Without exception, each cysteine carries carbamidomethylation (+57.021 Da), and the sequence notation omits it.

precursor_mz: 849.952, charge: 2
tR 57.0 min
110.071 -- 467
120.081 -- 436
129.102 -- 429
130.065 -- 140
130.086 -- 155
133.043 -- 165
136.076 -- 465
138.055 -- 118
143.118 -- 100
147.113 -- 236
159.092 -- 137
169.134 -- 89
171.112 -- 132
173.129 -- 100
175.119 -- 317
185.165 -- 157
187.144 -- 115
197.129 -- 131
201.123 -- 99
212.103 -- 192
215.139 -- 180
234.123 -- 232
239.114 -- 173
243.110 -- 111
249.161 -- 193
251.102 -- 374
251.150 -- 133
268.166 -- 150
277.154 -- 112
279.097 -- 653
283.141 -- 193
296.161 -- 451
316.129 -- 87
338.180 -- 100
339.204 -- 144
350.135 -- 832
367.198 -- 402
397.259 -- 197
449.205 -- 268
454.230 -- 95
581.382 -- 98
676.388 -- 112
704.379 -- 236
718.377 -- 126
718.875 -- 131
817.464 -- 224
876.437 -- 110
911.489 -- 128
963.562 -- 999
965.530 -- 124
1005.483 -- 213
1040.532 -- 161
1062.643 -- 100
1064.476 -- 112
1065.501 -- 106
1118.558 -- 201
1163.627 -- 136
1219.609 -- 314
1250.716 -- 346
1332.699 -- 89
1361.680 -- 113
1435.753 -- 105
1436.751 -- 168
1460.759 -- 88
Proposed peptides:
- DYAVSTVPVADALHLK - 99%
Modifications: none
Organism: Oryctolagus cuniculus
Residues whose order the peaks leave open: D1-Y2, S5-T6, P8-D11, A12-L13, H14-L15
Peak annotations:
immonium H	110.07
y(1)-18	129.10
y(1)-17	130.09
immonium Y	136.08
y(1)	147.11
a(2)	251.10
int(PVA)	268.17
b(2)	279.10
b(3)	350.14
y(3)	397.26
b(4)	449.21
int(PVADA)	454.23
y(5)	581.38
y(9)	963.56
y(10)	1062.64
b(11)	1118.56
y(12)	1250.72

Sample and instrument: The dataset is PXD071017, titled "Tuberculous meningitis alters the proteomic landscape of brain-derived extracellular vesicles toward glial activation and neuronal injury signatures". Organism(s): Oryctolagus cuniculus. Protein digestion was performed with trypsin. The instrument used was Orbitrap Exploris 240.